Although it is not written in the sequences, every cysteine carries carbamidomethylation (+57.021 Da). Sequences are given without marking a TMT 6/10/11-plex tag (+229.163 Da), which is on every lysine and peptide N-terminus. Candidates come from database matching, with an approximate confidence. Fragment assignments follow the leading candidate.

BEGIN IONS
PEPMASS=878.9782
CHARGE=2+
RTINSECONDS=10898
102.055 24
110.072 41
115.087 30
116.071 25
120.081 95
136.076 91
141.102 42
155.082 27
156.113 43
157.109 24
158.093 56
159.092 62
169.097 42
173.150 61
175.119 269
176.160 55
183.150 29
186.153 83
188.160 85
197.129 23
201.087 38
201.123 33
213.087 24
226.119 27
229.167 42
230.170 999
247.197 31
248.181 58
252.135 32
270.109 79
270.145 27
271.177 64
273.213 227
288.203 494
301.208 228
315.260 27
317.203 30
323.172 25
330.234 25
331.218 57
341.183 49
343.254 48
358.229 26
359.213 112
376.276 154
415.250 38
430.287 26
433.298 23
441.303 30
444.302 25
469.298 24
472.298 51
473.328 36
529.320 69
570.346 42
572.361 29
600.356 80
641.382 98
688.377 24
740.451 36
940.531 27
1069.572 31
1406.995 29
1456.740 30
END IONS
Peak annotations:
  102.055 immonium E
  157.109 y1-H2O
  158.093 y1-NH3
  159.092 immonium W
  175.119 y1
  230.170 whole tag
  252.135 internal PAT-H2O
  270.145 internal PAT
  271.177 y2-NH3
  273.213 a1
  288.203 y2
  301.208 b1
  341.183 internal PATA
  441.303 a3
  469.298 b3
  570.346 b4
  641.382 b5
  688.377 y5
  740.451 b6
  940.531 b8
  1069.572 b9
  1456.740 y13
Ranking:
* APATAVAEEWVDIR, probability 99%
Chemical formula: C76[13C]4H126N19[15N]O24; Monoisotopic mass: 1755.9358 Da; Intensity explained: 59%; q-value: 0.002; Species: Emiliania huxleyi

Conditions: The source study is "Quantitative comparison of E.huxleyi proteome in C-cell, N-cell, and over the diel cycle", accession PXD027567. In terms of species, the sample is from Emiliania huxleyi. Digestion enzyme: trypsin. The instrument was Q Exactive HF, and the fragmentation method was HCD.